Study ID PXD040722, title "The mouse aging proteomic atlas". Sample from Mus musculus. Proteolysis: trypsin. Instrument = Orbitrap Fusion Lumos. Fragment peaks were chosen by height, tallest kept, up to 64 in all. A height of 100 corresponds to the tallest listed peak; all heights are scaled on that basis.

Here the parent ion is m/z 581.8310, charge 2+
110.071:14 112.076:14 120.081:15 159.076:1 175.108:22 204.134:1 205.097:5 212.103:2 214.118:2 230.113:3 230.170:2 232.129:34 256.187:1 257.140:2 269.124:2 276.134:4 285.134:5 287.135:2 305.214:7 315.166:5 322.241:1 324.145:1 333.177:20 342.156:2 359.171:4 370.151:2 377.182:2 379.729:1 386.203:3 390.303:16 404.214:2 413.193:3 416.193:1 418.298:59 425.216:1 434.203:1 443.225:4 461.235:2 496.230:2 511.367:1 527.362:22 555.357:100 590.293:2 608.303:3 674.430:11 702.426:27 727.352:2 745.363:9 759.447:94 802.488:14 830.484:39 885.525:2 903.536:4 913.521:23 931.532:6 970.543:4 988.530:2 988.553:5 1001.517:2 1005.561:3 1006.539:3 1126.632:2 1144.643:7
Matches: none found
Measured neutral mass: 1161.647 Da